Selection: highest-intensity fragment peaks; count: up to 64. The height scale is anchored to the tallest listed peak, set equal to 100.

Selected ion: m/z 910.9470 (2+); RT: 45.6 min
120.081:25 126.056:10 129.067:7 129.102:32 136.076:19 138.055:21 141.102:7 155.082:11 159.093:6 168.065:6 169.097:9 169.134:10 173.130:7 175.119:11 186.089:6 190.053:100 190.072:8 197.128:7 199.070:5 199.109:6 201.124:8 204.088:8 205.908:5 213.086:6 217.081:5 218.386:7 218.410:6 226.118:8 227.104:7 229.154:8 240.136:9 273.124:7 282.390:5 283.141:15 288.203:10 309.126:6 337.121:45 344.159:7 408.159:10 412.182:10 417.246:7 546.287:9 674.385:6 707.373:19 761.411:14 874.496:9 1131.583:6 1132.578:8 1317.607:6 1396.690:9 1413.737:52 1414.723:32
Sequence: (ac)-M(ox)FAPGQEQLSKEEIR
Posterior probability: 50%
Not ruled out: (ac)-M(ox)FAPGQEQLSKEELR (50%)
Neutral mass: 1819.879 Da
Assigned peaks for the first candidate:
190.053	b1
1413.737	y12
337.121	b2
120.081	immonium F
707.373	y12^2+
283.141	internal-PGQ
761.411	y6
175.119	y1
155.082	internal-PG
408.159	b3
288.203	y2
412.182	internal-PGQE
169.097	internal-AP
546.287	y4
874.496	y7
201.124	internal-LS
226.118	internal-APG
173.130	internal-LS-CO
141.102	internal-AP-CO
273.124	b2-CH4SO
417.246	y3
344.159	b3-CH4SO
674.385	y5
186.089	internal-GQ
309.126	a2

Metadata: Proteins were cut into peptides with trypsin. The spectra were recorded on Q Exactive HF.